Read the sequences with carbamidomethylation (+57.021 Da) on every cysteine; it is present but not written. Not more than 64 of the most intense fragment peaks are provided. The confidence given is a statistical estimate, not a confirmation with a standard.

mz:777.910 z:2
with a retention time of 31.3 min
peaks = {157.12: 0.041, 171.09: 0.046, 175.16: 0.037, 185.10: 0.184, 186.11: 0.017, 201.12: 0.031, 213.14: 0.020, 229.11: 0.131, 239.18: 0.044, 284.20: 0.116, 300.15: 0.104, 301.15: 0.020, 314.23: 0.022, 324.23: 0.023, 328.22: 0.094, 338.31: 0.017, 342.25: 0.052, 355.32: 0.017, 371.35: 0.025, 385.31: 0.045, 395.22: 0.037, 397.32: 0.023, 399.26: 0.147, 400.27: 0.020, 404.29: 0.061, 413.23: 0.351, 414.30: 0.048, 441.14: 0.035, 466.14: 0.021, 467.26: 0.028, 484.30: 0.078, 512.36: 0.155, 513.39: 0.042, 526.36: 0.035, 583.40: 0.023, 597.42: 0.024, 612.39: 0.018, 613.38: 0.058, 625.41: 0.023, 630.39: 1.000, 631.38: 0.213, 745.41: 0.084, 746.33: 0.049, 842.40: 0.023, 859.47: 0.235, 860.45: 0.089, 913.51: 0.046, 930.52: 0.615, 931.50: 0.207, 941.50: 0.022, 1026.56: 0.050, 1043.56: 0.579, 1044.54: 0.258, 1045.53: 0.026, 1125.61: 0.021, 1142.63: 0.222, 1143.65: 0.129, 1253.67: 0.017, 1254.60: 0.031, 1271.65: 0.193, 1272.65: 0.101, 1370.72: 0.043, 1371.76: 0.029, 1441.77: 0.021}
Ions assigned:
175.16: y1
404.29: y3
630.39: y5
745.41: y6
859.47: y7
930.52: y8
1043.56: y9
1142.63: y10
1271.65: y11
1370.72: y12
1441.77: y13
185.10: b2
284.20: b3
413.23: b4
512.36: b5
625.41: b6
612.39: y5-H2O
613.38: y5-NH3
842.40: y7-NH3
913.51: y8-NH3
1026.56: y9-NH3
1125.61: y10-NH3
1253.67: y11-H2O
1254.60: y11-NH3
395.22: b4-H2O
385.31: a4
484.30: a5
597.42: a6
414.30: b4 13C
513.39: b5 13C
631.38: y5 13C
746.33: y6 13C
860.45: y7 13C
931.50: y8 13C
1044.54: y9 13C
1143.65: y10 13C
1272.65: y11 13C
1371.76: y12 13C
Peptide call: IAVEVIANDPETQR
Conf.: confident, 99%
PTMs: none
Chemical formula: C66H111N19O24
Matched intensity: 84%
Measured neutral mass: 1553.805 Da

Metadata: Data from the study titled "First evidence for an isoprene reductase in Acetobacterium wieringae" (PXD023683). Sample details: organism: enrichment culture (Acetobacterium wieringae and Comamonas sp.); material: cells; medium: H2/bicarbonate minimal medium; treatment: isoprene; time: 10 days. Protease used: trypsin. Instrument used: Orbitrap Fusion Lumos. Fragmentation used: HCD. The fragment scans are low resolution (about ±0.5 m/z).